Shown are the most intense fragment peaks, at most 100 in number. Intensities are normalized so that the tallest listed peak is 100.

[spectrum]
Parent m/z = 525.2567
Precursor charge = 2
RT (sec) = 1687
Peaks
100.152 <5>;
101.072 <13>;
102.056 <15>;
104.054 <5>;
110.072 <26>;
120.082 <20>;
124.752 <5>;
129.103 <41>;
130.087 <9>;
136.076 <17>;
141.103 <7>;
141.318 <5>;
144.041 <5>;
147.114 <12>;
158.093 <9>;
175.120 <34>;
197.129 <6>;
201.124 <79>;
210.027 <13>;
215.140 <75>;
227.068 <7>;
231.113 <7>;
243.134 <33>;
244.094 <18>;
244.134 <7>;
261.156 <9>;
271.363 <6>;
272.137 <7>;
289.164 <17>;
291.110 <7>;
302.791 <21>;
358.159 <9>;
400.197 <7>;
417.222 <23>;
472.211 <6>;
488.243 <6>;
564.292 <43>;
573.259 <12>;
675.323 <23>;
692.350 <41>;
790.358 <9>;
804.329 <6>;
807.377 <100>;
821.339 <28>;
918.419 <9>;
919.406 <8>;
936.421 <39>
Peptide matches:
1) LEDQFQNR, probability 99%
Modifications: none
Molecular formula: C44H68N14O16
Theoretical neutral mass: 1048.4938 Da
Precursor error: +4.8 ppm
Backbone bonds with an ion: 7 of 7
Marked peaks:
- Imm-Q, 101.072
- Imm-E, 102.056
- Imm-F, 120.082
- y1-NH3, 158.093
- y1, 175.120
- a2, 215.140
- b2, 243.134
- internal DQ, 244.094
- y2-NH3, 272.137
- y2, 289.164
- b3, 358.159
- y3-NH3, 400.197
- y3, 417.222
- y4, 564.292
- y5-NH3, 675.323
- y5, 692.350
- y6-NH3, 790.358
- y6, 807.377
- y7-H2O, 918.419
- y7, 936.421

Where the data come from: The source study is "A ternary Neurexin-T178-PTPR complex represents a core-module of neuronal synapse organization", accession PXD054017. The study's record names Mus musculus and Rattus norvegicus. Digestion was done with trypsin. Fragmentation type: HCD.